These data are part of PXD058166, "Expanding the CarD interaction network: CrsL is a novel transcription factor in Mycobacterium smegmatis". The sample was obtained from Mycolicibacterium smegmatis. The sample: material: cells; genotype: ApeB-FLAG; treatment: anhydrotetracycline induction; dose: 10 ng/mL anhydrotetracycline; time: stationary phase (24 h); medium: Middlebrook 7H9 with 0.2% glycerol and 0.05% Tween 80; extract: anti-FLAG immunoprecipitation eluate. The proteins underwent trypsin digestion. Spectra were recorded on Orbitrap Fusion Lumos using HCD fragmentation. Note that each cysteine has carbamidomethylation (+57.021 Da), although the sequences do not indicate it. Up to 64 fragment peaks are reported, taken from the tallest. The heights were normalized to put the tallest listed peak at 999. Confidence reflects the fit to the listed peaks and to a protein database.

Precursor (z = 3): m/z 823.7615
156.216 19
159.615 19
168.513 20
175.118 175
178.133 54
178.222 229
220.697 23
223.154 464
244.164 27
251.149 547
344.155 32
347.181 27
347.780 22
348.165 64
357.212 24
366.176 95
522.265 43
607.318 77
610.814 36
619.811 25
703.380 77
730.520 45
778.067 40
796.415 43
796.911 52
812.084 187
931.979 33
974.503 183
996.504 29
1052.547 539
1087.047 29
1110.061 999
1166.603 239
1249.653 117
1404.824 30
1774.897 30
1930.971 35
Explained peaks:
- y1, 175.118
- a2, 223.154
- b2, 251.149
- y3-NH3, 344.155
- b3-H2O, 348.165
- b3, 366.176
- b5, 522.265
- y5, 607.318
- b11++, 610.814
- y12++, 703.380
- y21+++, 778.067
- y14++, 796.415
- y14++ iso1, 796.911
- b17++, 931.979
- y17++, 974.503
- y8, 996.504
- y19++, 1052.547
- y20++, 1110.061
- y21++, 1166.603
- y11, 1249.653
- y17-NH3, 1930.971
Suggested sequence: HLN(deam)GVWGLGERPGVFIEFVADR (90%)
Mods: deamidation on N3
Chemical formula: C114H169N31O31
Theoretical neutral mass: 2468.2601 Da
Error: +1.0 ppm
Backbone bonds with an ion: 10 of 21
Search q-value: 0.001
Species: Mycolicibacterium smegmatis
Stretches of unproven order: G4-V5, W6-L8, G9-E10, P12-V14, F15-E17, F18-D21